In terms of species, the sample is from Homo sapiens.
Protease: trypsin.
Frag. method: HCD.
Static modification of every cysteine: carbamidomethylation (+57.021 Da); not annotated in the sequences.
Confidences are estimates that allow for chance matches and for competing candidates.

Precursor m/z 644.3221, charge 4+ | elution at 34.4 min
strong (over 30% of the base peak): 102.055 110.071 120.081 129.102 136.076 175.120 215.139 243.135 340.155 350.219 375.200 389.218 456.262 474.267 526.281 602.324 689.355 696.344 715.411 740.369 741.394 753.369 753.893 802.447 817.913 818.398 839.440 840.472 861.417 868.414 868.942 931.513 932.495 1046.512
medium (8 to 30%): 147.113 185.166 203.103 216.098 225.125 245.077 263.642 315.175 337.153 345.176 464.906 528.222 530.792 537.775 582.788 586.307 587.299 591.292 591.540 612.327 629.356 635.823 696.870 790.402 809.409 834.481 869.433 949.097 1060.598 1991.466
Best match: VLHFDQVTENTTEKAATYHVDR
Certainty: very likely
Calculated mass: 2573.2510 Da
Share of listed intensity explained: 36%
Bond coverage: 10 of 21
Protein: Serpin B4 (SERPINB4, P48594)
Protein's organism: Homo sapiens
Residues the ladder does not order: V1-H3, F4-Q6, T8-E9, T11-A15, A16-T17, V20-D21
Peak assignments: 102.055 = imm. E, 110.071 = imm. H, 120.081 = imm. F, 136.076 = imm. Y, 175.120 = y1, 185.166 = a2, 263.642 = y4^2, 345.176 = y5^2, 350.219 = b3, 389.218 = y3, 526.281 = y4, 528.222 = internal HFDQ, 586.307 = y10-18^2, 696.344 = y12^2, 740.369 = b6, 753.369 = y13^2, 839.440 = b7, 861.417 = y7, 868.414 = y15^2